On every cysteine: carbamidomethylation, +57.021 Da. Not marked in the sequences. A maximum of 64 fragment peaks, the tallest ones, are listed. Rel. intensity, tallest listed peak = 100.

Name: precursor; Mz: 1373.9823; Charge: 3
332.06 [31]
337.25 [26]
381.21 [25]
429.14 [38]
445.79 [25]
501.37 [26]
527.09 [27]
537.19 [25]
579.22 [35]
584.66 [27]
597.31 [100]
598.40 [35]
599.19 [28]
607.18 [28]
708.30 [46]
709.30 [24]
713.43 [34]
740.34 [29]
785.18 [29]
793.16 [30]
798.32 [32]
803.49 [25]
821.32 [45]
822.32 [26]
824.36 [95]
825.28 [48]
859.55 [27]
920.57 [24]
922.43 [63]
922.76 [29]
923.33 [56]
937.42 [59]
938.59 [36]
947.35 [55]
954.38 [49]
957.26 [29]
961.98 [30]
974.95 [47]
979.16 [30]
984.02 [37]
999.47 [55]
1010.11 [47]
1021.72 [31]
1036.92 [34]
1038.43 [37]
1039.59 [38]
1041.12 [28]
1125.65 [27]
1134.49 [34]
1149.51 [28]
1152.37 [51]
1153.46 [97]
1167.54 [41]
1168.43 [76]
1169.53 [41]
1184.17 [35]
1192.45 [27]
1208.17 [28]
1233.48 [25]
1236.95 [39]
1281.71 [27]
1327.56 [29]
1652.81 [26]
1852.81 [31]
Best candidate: RPDIDVQLTENIDSENVNSQTEENQVTETLETETTK (90%)
Modifications: none | Mass error: -0.0 ppm | Matched intensity: 38% | Species: Trichodesmium erythraeum
Ion assignments:
y5	579.22
b5	597.31
b5 13C	598.40
y6	708.30
y6 13C	709.30
y7	821.32
y7 13C	822.32
b7	824.36
b7 13C	825.28
b16^2+	920.57
y8	922.43
b8	937.42
b8 13C	938.59
b9	1038.43
b20-18^2+	1125.65
b20^2+	1134.49
b10-18	1149.51
y10	1152.37
b10	1167.54
y11-18	1233.48
b11	1281.71
y16	1852.81

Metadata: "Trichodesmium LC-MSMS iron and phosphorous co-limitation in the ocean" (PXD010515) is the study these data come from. Biological source: Trichodesmium erythraeum IMS101. Cleaved with trypsin. The instrument in this experiment was Orbitrap Fusion. Expect fragment mass errors of up to 0.5 m/z.